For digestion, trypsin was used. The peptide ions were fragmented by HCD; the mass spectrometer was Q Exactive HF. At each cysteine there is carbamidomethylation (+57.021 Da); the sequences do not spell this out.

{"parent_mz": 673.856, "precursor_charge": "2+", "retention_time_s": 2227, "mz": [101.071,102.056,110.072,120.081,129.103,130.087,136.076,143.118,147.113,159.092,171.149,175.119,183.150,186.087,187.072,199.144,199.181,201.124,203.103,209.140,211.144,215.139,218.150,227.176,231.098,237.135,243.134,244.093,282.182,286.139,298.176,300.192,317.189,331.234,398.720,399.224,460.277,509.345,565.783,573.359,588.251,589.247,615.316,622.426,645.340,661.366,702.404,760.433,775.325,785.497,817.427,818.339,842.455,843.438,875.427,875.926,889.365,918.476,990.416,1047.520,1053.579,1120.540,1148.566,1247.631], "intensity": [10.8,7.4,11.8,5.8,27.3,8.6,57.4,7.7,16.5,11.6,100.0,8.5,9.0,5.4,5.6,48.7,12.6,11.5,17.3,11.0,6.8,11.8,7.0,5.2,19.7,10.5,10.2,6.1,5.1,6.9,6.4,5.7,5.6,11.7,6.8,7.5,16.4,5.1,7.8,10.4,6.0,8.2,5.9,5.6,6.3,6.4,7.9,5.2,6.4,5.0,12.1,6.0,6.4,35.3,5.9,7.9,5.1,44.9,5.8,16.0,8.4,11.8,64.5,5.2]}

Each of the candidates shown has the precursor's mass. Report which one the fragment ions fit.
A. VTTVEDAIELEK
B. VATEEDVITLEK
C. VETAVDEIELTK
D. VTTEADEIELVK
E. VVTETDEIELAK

E
b and y ions matched to peaks: 5 for A, 2 for B, 2 for C, 3 for D and 13 for E.

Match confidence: near certain
Peak identities: {"a2": 171.149, "y10": 1148.566, "b2": 199.144, "y8": 918.476, "y1-H2O": 129.103, "internal-TE": 231.098, "internal-TE-CO": 203.103, "y1": 147.113, "y4": 460.277, "y9": 1047.520, "y7": 817.427, "internal-EI-CO": 215.139, "y3": 331.234, "y2-NH3": 201.124, "y5": 573.359, "internal-EI": 243.134, "y1-NH3": 130.087, "y6": 702.404, "y10-H2O^2": 565.783, "E immonium": 102.056, "y2": 218.150, "y11-H2O^2": 615.316, "b3": 300.192, "y11": 1247.631, "b3-H2O": 282.182}